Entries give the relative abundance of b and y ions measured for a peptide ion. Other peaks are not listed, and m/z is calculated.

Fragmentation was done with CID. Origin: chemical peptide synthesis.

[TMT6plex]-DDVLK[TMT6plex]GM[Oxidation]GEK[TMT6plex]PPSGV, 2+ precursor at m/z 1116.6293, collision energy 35
345.197 62 b1
456.245 562 y5
460.224 312 b2
559.292 62 b3
672.377 125 b4
780.945 62 y11^2
813.503 687 y6
887.021 812 y13^2
889.010 999 b10^2
937.537 187 b11^2
942.546 125 y7
944.534 749 y14^2
999.567 312 y8
1029.635 749 b5
1058.090 187 b14^2
1086.656 187 b6
1146.603 62 y9
1203.624 312 y10
1233.691 125 b7
1419.755 375 b9
1560.882 187 y11
1773.034 187 y13
1777.013 624 b10
1888.061 125 y14

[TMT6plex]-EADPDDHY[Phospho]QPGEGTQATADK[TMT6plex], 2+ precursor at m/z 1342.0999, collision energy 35
376.276 60 y1
430.250 40 b2
491.303 20 y2
545.277 999 b3
562.340 30 y3
663.387 80 y4
716.367 10 y12^2
734.425 50 y5
739.295 20 b10^2
757.357 370 b5
862.483 10 y6
872.383 589 b6
906.412 20 y14^2
963.531 50 y7
1009.442 80 b7
1010.910 30 b16^2
1020.552 310 y8
1021.439 150 y16^2
1061.434 70 b17^2
1069.965 170 y17^2
1149.595 40 y9
1154.466 90 b19^2
1162.997 30 y19^2
1206.616 50 y10
1252.472 90 b8
1303.669 529 y11
1380.531 180 b9
1431.728 50 y12
1663.647 120 b12
1674.757 50 y13
1720.669 10 b13
1811.816 320 y14
1926.843 210 y15
1949.775 20 b15

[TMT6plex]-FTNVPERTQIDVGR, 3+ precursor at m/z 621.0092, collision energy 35
331.209 460 y3
377.239 20 b1
446.236 20 y4
472.767 70 y8^2
478.286 20 b2
537.289 50 y9^2
559.320 20 y5
585.815 10 y10^2
587.825 10 b8^2
592.329 100 b3
635.349 10 y11^2
651.854 30 b9^2
687.378 20 y6
691.398 120 b4
692.371 60 y12^2
708.396 40 b10^2
742.894 50 y13^2
765.909 999 b11^2
788.450 50 b5
815.444 60 b12^2
843.954 130 b13^2
917.493 40 b6

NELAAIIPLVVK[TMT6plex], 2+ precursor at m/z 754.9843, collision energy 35
357.177 50 b3
376.276 50 y1
428.214 40 b4
475.344 130 y2
499.251 90 b5
574.413 20 y3
576.900 20 y9^2
612.335 270 b6
687.497 30 y4
697.963 10 y11^2
725.419 420 b7
784.549 999 y5
822.472 10 b8
897.633 380 y6
935.556 10 b9
1010.718 120 y7
1034.625 80 b10
1081.755 80 y8
1133.693 40 b11
1152.792 30 y9

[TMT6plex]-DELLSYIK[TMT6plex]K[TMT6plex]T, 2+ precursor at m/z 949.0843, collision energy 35
345.197 130 b1
474.240 220 b2
477.323 80 y2
555.868 20 y5^2
587.324 240 b3
599.384 80 y6^2
655.926 60 y7^2
700.408 270 b4
710.926 110 b8^2
712.468 130 y8^2
776.989 609 y9^2
787.440 160 b5
834.581 290 y3
889.555 999 b9^2
950.503 30 b6
1063.587 120 b7
1110.729 180 y5
1197.761 390 y6
1310.845 190 y7
1420.845 90 b8
1423.929 100 y8
1552.971 90 y9

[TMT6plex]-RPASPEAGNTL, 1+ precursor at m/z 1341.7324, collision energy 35
386.271 90 b1
475.251 20 y5
554.361 50 b3
641.393 110 b4
701.346 160 y7
738.446 50 b5
788.378 40 y8
867.489 999 b6
938.526 210 b7
956.468 310 y10
995.547 60 b8
1109.590 160 b9
1210.638 220 b10

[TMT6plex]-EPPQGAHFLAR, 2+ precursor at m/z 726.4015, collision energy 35
357.706 20 y6^2
359.213 599 b1
450.246 20 y8^2
456.266 40 b2
473.751 200 b7^2
498.772 130 y9^2
506.309 50 y4
547.299 999 y10^2
603.827 140 b9^2
639.346 90 b10^2
643.367 40 y5
681.377 40 b4
714.405 30 y6
738.398 10 b5
771.426 80 y7
809.435 60 b6
899.485 40 y8
946.494 40 b7
996.537 70 y9
1093.590 899 y10
1206.647 20 b9
1277.684 40 b10

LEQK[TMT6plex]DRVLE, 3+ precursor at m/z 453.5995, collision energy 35
148.060 160 y1
243.134 160 b2
261.145 100 y2
316.174 10 y5^2
360.213 40 y3
364.729 80 b4^2
371.193 60 b3
422.242 90 b5^2
494.803 210 y6^2
500.293 190 b6^2
516.314 70 y4
549.827 799 b7^2
558.832 709 y7^2
606.369 999 b8^2
623.354 110 y8^2
631.341 100 y5

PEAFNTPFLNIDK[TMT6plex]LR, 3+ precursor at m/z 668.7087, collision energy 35
227.103 90 b2
298.140 90 b3
323.234 50 y3^2
445.208 40 b4
494.311 20 y6^2
550.853 30 y7^2
559.251 40 b5
624.387 50 y8^2
645.461 100 y3
660.299 50 b6
672.914 100 y9^2
723.438 300 y10^2
760.488 60 y4
780.459 519 y11^2
853.993 470 y12^2
858.962 10 b13^2
889.512 999 y13^2
915.504 50 b14^2
954.033 200 y14^2
987.615 20 y6
1100.699 10 y7
1344.820 20 y9

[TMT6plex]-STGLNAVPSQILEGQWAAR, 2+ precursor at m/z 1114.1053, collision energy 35
317.202 10 b1
475.271 40 b3
503.272 10 y4
588.355 70 b4
629.831 10 y11^2
631.331 20 y5
688.353 150 y6
702.398 210 b5
763.410 10 y14^2
773.435 350 b6
817.395 40 y7
872.504 609 b7
876.973 20 y16^2
930.479 60 y8
956.008 40 y18^2
969.557 30 b8
1043.563 40 y9
1056.589 60 b9
1171.622 20 y10
1184.647 40 b10
1258.654 30 y11
1297.731 30 b11
1355.707 999 y12
1410.815 40 b12
1454.775 110 y13
1525.812 70 y14
1539.858 70 b13
1639.855 130 y15
1724.938 10 b15
1752.939 30 y16
1809.961 20 y17
1911.017 40 b16

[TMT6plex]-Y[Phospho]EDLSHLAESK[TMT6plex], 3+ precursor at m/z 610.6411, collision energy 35
376.276 290 y1
388.739 20 y5^2
457.269 170 y6^2
463.308 430 y2
473.200 30 b1
500.785 70 y7^2
527.726 969 b6^2
557.327 420 y8^2
584.268 999 b7^2
592.350 639 y3
602.242 190 b2
619.786 180 b8^2
663.387 949 y4
679.362 20 y10^2
684.308 400 b9^2
717.269 400 b3
727.824 80 b10^2
776.472 340 y5
830.353 220 b4
917.385 80 b5
1054.444 10 b6

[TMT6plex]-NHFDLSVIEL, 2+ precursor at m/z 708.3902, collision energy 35
261.145 20 y2
374.229 70 y3
428.729 220 b5^2
472.245 130 b6^2
473.297 140 y4
481.272 30 b2
521.780 310 b7^2
560.329 20 y5
578.322 370 b8^2
628.340 90 b3
642.843 999 b9^2
673.413 30 y6
743.367 60 b4
856.451 110 b5
943.484 80 b6
1042.552 280 b7
1155.636 140 b8